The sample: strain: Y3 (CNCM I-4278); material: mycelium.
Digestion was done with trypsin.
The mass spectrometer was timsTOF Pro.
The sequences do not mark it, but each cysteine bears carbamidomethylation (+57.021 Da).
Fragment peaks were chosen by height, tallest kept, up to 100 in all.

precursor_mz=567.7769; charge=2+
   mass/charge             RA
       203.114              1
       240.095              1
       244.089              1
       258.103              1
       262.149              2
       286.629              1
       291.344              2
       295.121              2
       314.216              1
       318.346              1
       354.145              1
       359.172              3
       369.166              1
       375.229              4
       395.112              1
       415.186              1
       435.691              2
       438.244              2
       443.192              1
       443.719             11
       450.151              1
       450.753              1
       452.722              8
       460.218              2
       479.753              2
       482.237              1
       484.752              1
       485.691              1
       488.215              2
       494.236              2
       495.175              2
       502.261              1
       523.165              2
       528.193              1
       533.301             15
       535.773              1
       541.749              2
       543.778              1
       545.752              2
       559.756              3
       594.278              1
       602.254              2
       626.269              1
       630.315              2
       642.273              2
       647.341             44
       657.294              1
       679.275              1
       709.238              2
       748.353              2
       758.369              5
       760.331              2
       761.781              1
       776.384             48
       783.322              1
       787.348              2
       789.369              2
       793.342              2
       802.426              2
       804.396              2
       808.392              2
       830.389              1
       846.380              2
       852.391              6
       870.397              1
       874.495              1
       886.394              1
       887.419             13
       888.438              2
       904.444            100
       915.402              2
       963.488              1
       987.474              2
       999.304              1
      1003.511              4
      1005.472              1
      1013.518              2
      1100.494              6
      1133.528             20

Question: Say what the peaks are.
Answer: 262.149 [y2]; 375.229 [y3]; 533.301 [y5]; 647.341 [y6]; 776.384 [y7]; 904.444 [y8]; 452.722 [y8^2]; 1003.511 [y9]; 502.261 [y9^2]; 359.172 [b3]; 488.215 [b4]; 602.254 [b5]; 760.331 [b7]; 630.315 [y6-NH3]; 758.369 [y7-H2O]; 887.419 [y8-NH3]; 443.719 [y8-H2O^2]; 460.218 [a4]; 244.089 [internal-EN]

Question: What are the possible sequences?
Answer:
1) MVQENGTLSR | confident, 99%